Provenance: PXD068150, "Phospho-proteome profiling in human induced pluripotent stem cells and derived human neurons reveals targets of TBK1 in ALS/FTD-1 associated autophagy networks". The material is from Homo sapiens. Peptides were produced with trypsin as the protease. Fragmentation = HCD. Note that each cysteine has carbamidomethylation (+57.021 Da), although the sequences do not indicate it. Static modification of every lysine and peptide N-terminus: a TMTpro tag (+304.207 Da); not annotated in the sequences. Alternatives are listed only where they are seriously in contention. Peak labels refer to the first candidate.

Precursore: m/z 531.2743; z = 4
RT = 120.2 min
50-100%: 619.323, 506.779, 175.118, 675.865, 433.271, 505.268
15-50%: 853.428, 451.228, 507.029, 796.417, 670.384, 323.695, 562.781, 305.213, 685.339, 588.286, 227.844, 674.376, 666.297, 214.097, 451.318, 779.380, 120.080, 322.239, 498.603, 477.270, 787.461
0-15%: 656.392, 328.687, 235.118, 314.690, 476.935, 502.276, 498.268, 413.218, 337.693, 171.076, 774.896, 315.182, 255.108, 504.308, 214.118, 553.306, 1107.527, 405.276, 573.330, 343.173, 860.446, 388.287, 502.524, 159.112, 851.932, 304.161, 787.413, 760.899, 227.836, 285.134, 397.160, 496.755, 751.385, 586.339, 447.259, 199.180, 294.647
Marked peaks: 175.12 y1, 304.16 y2, 451.23 y3, 588.29 y4, 294.65 y4++, 685.34 y5, 343.17 y5++, 853.43 y7, 505.27 y8++, 562.78 y9++, 619.32 y10++, 413.22 y10+++, 675.87 y11++, 433.27 b1, 504.31 b2, 496.76 y8-NH3++, 1107.53 y9-NH3, 760.90 y13-H3PO4++, 796.42 y14-H3PO4++, 573.33 b3-H3PO4, 674.38 b4-H3PO4, 787.46 b5-H3PO4, 586.34 b8-H3PO4++, 670.38 b10-H3PO4++, 405.28 a1, 506.78 p-H3PO4++++, 235.12 int PH, 285.13 int HF, 120.08 immonium F, 305.21 cleaved tag, 507.03 p-H3PO4++++ iso1
Putative peptide: QAS(ph)TLIDRPAPHFER
Match probability: 85%
Other possibilities: QAST(ph)LIDRPAPHFER, probability 15%
PTMs: phosphorylation on S3; Precursor error: -0.6 ppm; Matched intensity: 65%; Cleavages seen: 12 of 14; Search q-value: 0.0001; Taxon: Homo sapiens; Residues the ladder does not order: S3-T4, P9-A10